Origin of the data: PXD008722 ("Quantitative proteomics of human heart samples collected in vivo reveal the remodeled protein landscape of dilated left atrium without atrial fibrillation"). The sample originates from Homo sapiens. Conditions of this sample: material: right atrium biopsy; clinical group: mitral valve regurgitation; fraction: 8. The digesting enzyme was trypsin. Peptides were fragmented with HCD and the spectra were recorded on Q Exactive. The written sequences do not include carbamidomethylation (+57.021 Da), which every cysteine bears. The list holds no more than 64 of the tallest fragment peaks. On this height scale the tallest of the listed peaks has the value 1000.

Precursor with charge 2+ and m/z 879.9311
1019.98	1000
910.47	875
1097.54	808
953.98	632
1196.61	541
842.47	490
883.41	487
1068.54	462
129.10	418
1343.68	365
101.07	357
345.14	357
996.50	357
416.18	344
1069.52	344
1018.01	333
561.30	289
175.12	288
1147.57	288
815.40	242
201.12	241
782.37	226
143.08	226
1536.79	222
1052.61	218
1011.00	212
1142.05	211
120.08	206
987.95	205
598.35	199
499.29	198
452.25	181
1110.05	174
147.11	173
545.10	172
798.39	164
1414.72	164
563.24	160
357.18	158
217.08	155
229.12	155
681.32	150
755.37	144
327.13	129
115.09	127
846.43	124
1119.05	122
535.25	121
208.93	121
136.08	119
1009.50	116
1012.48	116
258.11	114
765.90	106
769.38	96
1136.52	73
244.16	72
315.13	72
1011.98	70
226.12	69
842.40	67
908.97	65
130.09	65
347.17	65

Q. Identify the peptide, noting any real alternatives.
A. TDQAFVTLTTNDAYAK (99%)

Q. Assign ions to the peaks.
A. 101.07 Q immonium, 120.08 F immonium, 129.10 y1-H2O, 130.09 y1-NH3, 136.08 Y immonium, 147.11 y1, 201.12 y2-NH3, 217.08 b2, 315.13 internal DQA, 327.13 b3-H2O, 345.14 b3, 347.17 internal QAF, 416.18 b4, 452.25 y4, 535.25 a5, 563.24 b5, 681.32 y6, 782.37 y7, 883.41 y8, 996.50 y9, 1097.54 y10, 1196.61 y11, 1343.68 y12, 1414.72 y13

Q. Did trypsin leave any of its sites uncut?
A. The peptide contains none.

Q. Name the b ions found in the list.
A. b2, b3, b4 and b5.

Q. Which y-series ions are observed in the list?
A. y1, y4, y6, y7, y8, y9, y10, y11, y12 and y13.

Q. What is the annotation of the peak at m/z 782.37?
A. m/z 782.37 corresponds to y7, i.e. the last 7 residues (TNDAYAK), charge 1+.